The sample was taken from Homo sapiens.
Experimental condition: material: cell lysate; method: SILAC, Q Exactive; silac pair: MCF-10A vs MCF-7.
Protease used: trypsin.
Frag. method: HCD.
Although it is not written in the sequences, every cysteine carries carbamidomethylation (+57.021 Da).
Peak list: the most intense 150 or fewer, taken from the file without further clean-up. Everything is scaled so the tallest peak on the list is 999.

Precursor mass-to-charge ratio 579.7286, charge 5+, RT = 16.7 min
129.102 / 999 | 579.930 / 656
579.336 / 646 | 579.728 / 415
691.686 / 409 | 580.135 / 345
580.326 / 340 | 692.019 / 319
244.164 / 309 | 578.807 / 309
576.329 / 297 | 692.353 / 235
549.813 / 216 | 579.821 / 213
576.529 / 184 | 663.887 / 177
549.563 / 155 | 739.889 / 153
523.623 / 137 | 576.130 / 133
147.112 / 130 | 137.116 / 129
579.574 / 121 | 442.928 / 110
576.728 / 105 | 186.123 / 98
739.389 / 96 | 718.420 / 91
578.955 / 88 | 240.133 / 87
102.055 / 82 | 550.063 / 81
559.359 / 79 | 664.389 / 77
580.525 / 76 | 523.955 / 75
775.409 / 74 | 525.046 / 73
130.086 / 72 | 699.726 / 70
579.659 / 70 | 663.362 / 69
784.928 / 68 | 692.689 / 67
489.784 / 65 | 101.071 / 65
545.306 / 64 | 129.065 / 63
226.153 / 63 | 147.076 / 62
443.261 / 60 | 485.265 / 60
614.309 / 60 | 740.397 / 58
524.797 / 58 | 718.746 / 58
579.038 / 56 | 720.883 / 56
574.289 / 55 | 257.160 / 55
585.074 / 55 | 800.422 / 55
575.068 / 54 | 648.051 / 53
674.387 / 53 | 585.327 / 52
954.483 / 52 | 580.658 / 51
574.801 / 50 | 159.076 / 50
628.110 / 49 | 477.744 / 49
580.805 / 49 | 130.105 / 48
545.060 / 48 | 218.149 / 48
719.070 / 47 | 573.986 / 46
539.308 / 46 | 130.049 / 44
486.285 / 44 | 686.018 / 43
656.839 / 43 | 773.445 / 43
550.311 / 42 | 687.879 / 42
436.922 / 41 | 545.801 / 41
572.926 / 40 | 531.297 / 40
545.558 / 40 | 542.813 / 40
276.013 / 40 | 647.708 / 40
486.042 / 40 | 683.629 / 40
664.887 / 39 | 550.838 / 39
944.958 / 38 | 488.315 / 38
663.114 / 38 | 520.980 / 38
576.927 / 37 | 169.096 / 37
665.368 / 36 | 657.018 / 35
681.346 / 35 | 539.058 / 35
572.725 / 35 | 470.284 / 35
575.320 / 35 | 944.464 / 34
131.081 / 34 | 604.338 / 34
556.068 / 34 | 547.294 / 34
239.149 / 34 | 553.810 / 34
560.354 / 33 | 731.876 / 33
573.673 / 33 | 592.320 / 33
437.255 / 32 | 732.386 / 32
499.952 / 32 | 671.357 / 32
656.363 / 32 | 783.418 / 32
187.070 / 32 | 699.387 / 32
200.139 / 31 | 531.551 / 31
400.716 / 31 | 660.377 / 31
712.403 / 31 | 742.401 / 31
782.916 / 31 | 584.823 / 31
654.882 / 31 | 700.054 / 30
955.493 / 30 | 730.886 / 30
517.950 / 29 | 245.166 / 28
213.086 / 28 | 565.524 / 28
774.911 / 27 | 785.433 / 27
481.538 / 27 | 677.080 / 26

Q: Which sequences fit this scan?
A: AGEKVEKPDTKEKKPEAKKVDAGGKVK
Chance of being right: 99%
Alternative assignments: none

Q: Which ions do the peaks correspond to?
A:
- a2, 101.071
- imm. E, 102.055
- b2, 129.065
- y1-H2O, 129.102
- y1-NH3, 130.086
- y1-H2O isotope, 130.105
- y1, 147.112
- y13(3+), 442.928
- y13(3+) isotope, 443.261
- b9(2+), 477.744
- b5, 485.265
- y5, 488.315
- b14(3+), 523.623
- b14(3+) isotope, 523.955
- y11(2+), 550.838
- y6, 559.359
- y26(5+), 565.524
- precursor-H2O(5+), 576.130
- precursor-NH3(5+), 576.329
- precursor-NH3(5+) isotope, 576.529
- precursor-NH3(5+) 2nd isotope, 576.728
- precursor-NH3(5+) 3rd isotope, 576.927
- precursor(5+), 579.728
- precursor(5+) isotope, 579.930
- precursor(5+) 2nd isotope, 580.135
- b11(2+), 592.320
- b6, 614.309
- y18(3+), 647.708
- y13-H2O(2+), 654.882
- y7-H2O, 656.363
- b12(2+), 656.839
- y13(2+), 663.887
- y13(2+) isotope, 664.389
- y13(2+) 2nd isotope, 664.887
- b18(3+), 665.368
- y7, 674.387
- y20(3+), 718.420
- b13(2+), 720.883
- b7, 742.401
- y8, 773.445
- b14(2+), 784.928
- b14(2+) isotope, 785.433
- b9, 954.483
- b9 isotope, 955.493